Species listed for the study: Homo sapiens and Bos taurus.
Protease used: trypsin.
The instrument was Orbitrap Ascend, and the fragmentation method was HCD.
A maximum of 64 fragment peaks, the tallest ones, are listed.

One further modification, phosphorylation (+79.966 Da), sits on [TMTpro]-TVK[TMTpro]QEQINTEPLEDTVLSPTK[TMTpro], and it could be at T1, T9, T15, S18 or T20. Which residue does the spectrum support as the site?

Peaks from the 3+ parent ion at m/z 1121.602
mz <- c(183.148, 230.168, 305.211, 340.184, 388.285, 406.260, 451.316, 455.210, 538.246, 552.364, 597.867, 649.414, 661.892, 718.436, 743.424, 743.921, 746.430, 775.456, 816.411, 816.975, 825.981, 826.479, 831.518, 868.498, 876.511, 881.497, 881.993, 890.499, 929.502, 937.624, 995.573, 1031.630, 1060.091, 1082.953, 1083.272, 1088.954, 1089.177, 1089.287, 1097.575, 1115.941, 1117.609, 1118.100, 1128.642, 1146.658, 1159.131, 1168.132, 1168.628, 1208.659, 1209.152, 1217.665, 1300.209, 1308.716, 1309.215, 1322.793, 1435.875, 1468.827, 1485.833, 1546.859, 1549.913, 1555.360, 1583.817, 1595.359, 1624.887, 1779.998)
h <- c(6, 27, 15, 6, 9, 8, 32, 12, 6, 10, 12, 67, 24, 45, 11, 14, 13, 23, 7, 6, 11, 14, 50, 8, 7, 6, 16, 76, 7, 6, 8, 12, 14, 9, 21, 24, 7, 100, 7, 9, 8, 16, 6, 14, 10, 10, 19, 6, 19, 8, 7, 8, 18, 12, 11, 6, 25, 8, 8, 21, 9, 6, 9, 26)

The observation of y2 at 552.364 and y3 at 649.414 is consistent with S18 and inconsistent with T20. Agreement with y5 at 929.502, b15^2 at 1168.132 and b16^2 at 1217.665 is found for S18 but not for T15. The observation of b10^2 at 890.499, b13^2 at 1060.091 and b10 at 1779.998 is consistent with S18 and inconsistent with T9. The peptide is [TMTpro]-TVK[TMTpro]QEQINTEPLEDTVLS[Phospho]PTK[TMTpro], with the modification on S18.

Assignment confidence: 0.99
Peak labels: 451.316: y1, 552.364: y2, 649.414: y3, 816.411: y4, 929.502: y5, 1583.817: y11, 406.260: b1, 937.624: b3, 597.867: b5^2, 1322.793: b6, 661.892: b6^2, 1435.875: b7, 718.436: b7^2, 1549.913: b8, 775.456: b8^2, 825.981: b9^2, 1779.998: b10, 890.499: b10^2, 995.573: b12^2, 1060.091: b13^2, 1117.609: b14^2, 1168.132: b15^2, 1217.665: b16^2, 831.518: y5-H3PO4, 1031.630: y7-H3PO4, 1146.658: y8-H3PO4, 1485.833: y11-H3PO4, 743.424: y11-H3PO4^2, 816.975: b9-H2O^2, 881.497: b10-H2O^2, 881.993: b10-NH3^2, 1159.131: b15-H2O^2, 1208.659: b16-H2O^2, 1209.152: b16-NH3^2, 1308.716: b18-H3PO4^2, 1088.954: parent-H3PO4^3, 1115.941: parent-NH3^3, 340.184: internal EPL, 455.210: internal PLED, 305.211: whole tag, 743.921: y11-H3PO4^2 iso1, 826.479: b9^2 iso1, 1168.628: b15^2 iso1, 1309.215: b18-H3PO4^2 iso1